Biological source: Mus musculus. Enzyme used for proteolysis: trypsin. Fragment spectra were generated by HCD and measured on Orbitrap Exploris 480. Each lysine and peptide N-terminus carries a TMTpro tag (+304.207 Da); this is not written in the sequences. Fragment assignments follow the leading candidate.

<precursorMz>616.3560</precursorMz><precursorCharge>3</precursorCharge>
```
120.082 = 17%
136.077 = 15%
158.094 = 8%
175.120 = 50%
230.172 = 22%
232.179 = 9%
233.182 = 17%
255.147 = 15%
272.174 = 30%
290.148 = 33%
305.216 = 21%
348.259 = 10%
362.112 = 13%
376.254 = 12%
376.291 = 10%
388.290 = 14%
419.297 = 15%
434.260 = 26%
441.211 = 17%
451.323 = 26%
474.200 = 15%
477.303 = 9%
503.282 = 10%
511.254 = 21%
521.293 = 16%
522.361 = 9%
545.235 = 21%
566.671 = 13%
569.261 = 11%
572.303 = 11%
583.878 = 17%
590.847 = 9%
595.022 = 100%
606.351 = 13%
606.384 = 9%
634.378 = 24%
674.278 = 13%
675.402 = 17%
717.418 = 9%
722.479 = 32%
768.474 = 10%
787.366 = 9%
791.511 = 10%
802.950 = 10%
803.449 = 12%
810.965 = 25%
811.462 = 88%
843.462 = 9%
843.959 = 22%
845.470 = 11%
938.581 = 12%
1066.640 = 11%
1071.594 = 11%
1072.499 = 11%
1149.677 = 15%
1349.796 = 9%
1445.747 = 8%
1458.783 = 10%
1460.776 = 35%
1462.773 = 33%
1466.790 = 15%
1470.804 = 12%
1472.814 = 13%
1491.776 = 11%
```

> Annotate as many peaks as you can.
175.12 = y1 +R; 272.17 = y2 +P; 791.51 = y4 +SK; 938.58 = y5 +F; 1066.64 = y6 +Q; 434.26 = b1 +E; 521.29 = b2 +S; 634.38 = b3 +L; 158.09 = y1-NH3; 255.15 = y2-NH3; 1149.68 = y7-CH4SO; 1349.80 = y9-CH4SO; 503.28 = b2-H2O; 717.42 = b4-CH4SO; 845.47 = b5-CH4SO; 606.38 = a3; 595.02 = prec-CH4SO+++; 120.08 = imm. F; 305.22 = cleaved tag

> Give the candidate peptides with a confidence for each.
ESLM[Oxidation]QFSKPR, confident

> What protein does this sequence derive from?
Regulator of nonsense transcripts 1 (Upf1, Q9EPU0), residues 914 to 923.

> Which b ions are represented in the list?
b1, b2 and b3.